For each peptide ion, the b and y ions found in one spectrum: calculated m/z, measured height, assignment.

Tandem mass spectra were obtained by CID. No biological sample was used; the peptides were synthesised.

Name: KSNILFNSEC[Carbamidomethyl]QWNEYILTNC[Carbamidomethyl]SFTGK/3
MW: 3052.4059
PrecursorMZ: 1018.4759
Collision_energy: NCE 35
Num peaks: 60
305.182 2 y3+
330.177 2 b3+
407.182 3 y7++
409.232 2 b7++
443.261 6 b4+
452.250 8 y4+
452.748 4 b8++
457.705 1 y8++
514.247 2 y9++
539.282 13 y5+
556.345 13 b5+
570.790 3 y10++
597.285 2 b10++
652.321 6 y11++
661.314 6 b11++
699.313 25 y6+
703.414 20 b6+
716.842 3 y12++
754.354 7 b12++
773.864 7 y13++
811.375 9 b13++
813.356 43 y7+
817.457 14 b7+
866.904 16 y14++
875.896 29 b14++
904.489 16 b8+
914.404 100 y8+
930.933 13 y15++
957.428 40 b15++
1010.948 6 y16++
1027.488 43 y9+
1033.531 11 b9+
1070.512 31 b17++
1075.469 3 y17++
1118.985 4 y18++
1121.036 18 b18++
1140.572 42 y10+
1176.007 17 y19++
1178.057 8 b19++
1193.562 13 b10+
1249.541 19 y20++
1258.073 17 b20++
1301.589 13 b21++
1303.635 31 y11+
1306.083 13 y21++
1321.620 8 b11+
1362.625 6 y22++
1375.123 22 b22++
1419.647 3 y23++
1425.647 18 b23++
1432.678 4 y12+
1454.157 7 b24++
1463.163 3 y24++
1507.700 7 b12+
1546.721 6 y13+
1621.743 3 b13+
1732.800 3 y14+
1750.785 3 b14+
1860.859 2 y15+
1913.849 3 b15+

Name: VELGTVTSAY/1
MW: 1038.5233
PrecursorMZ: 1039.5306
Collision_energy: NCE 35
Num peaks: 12
342.202 2 b3+
399.224 2 b4+
441.198 7 y4+
500.271 12 b5+
540.266 7 y5+
599.340 36 b6+
641.314 2 y6+
698.336 7 y7+
700.388 21 b7+
787.420 19 b8+
811.420 40 y8+
858.457 100 b9+

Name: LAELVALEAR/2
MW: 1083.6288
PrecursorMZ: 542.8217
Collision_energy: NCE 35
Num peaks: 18
175.119 4 y1+
185.128 10 b2+
246.156 15 y2+
314.171 15 b3+
375.199 44 y3+
427.255 29 b4+
450.761 9 y8++
488.283 47 y4+
526.324 69 b5+
559.320 100 y5+
597.361 39 b6+
658.388 51 y6+
710.445 33 b7+
771.472 21 y7+
839.487 17 b8+
900.515 25 y8+
910.524 10 b9+
971.552 1 y9+

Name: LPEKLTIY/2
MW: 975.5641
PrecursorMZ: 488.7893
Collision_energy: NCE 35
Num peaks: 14
182.081 14 y1+
211.144 4 b2+
295.165 4 y2+
340.187 4 b3+
341.710 4 b6++
398.252 7 b7++
432.247 100 y7++
468.282 2 b4+
581.366 2 b5+
637.392 4 y5+
682.413 8 b6+
766.435 11 y6+
795.497 25 b7+
863.487 10 y7+

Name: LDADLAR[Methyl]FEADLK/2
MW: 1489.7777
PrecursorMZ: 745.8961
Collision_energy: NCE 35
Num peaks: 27
260.197 27 y2+
375.224 3 y3+
415.182 3 b4+
446.261 8 y4+
446.748 1 y7++
482.267 1 y8++
523.269 3 b9++
528.266 2 b5+
538.809 22 y9++
558.788 2 b10++
575.304 2 y5+
596.322 4 y10++
599.304 2 b6+
616.301 6 b11++
631.841 76 y11++
672.843 3 b12++
689.354 5 y12++
722.372 6 y6+
769.420 3 b7+
892.489 2 y7+
916.489 3 b8+
963.526 3 y8+
1045.531 16 b9+
1076.610 3 y9+
1116.568 9 b10+
1231.595 100 b11+
1344.679 20 b12+

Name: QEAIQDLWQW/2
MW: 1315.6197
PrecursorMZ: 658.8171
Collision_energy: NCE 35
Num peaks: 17
205.097 20 y1+
258.108 2 b2+
329.146 8 b3+
333.156 48 y2+
442.230 24 b4+
519.235 78 y3+
570.288 34 b5+
632.319 18 y4+
685.315 19 b6+
747.346 27 y5+
798.399 100 b7+
875.405 23 y6+
984.479 83 b8+
988.489 6 y7+
1059.526 1 y8+
1112.537 90 b9+
1188.568 4 y9+

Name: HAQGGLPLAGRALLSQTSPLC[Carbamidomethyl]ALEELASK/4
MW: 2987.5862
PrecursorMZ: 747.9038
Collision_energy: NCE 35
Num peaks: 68
234.145 5 y2+
305.182 6 y3+
331.174 1 b7++
414.907 1 b13+++
418.266 5 y4+
423.235 2 b9++
451.205 1 b5+
452.602 2 b14+++
481.612 1 b15+++
510.755 6 y9++
529.796 4 b11++
547.309 7 y5+
557.981 21 b17+++
564.289 4 b6+
565.315 5 b12++
586.992 1 b18+++
615.824 61 y11++
619.343 5 b19+++
621.857 22 b13++
657.037 12 b20+++
659.340 11 y12++
661.342 5 b7+
676.351 18 y6+
678.399 50 b14++
696.377 3 y19+++
709.863 13 y13++
715.384 3 y20+++
721.915 14 b15++
734.060 20 b22+++
739.063 27 y21+++
771.755 17 b23+++
774.426 4 b8+
776.758 5 y22+++
785.944 20 b16++
789.435 13 y7+
809.109 7 y23+++
814.769 4 b24+++
817.409 4 y15++
836.468 28 b17++
845.463 5 b9+
846.804 3 y24+++
857.783 12 b25+++
860.472 11 y8+
865.811 3 y25+++
873.951 3 y16++
879.984 100 b18++
884.818 3 y26+++
895.478 37 b26+++
902.484 3 b10+
919.157 29 b27+++
927.504 4 y27+++
928.510 2 b19++
930.493 4 y17++
948.168 4 b28+++
951.183 1 y28+++
966.011 1 y18++
985.053 13 b20++
1020.503 16 y9+
1065.068 8 b21++
1072.573 2 y20++
1100.586 7 b22++
1133.587 2 y10+
1157.128 4 b23++
1213.160 2 y23++
1221.650 2 b24++
1230.640 29 y11+
1286.171 4 b25++
1317.672 3 y12+

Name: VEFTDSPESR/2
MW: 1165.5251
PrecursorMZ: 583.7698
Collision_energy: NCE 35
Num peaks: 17
229.118 38 b2+
262.151 5 y2+
376.187 13 b3+
391.194 1 y3+
469.714 31 y8++
477.234 10 b4+
488.246 23 y4+
534.236 4 y9++
575.278 70 y5+
592.261 6 b5+
679.293 9 b6+
690.305 34 y6+
791.353 41 y7+
905.389 3 b8+
938.421 100 y8+
992.421 1 b9+
1067.464 2 y9+

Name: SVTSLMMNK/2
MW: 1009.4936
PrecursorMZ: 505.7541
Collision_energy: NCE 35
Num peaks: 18
147.113 3 y1+
187.108 20 b2+
261.156 9 y2+
262.122 5 y4++
288.155 16 b3+
362.180 2 y6++
375.187 9 b4+
392.196 23 y3+
412.704 15 y7++
462.238 8 y8++
488.271 51 b5+
523.237 21 y4+
619.312 10 b6+
636.321 10 y5+
723.353 20 y6+
750.352 15 b7+
824.400 100 y7+
864.395 9 b8+

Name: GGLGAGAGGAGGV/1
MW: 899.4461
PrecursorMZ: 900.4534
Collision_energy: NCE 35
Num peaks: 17
285.156 2 b4+
303.166 3 y4+
360.188 5 y5+
413.214 4 b6+
417.209 33 y6+
484.251 16 b7+
488.246 25 y7+
541.273 10 b8+
545.268 86 y8+
598.294 21 b9+
616.305 36 y9+
669.331 82 b10+
673.326 100 y10+
726.353 44 b11+
783.374 43 b12+
786.410 47 y11+
843.432 4 y12+

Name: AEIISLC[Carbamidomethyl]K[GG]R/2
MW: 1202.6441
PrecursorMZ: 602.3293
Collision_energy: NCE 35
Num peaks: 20
175.119 1 y1+
201.087 12 b2+
314.171 34 b3+
345.689 1 y4++
389.205 3 y5++
417.257 9 y2+
427.255 10 b4+
445.747 17 y6++
502.289 37 y7++
514.287 7 b5+
515.273 1 b8++
566.811 3 y8++
577.287 37 y3+
627.371 3 b6+
690.372 26 y4+
777.404 100 y5+
787.402 2 b7+
890.488 31 y6+
1003.572 5 y7+
1029.540 4 b8+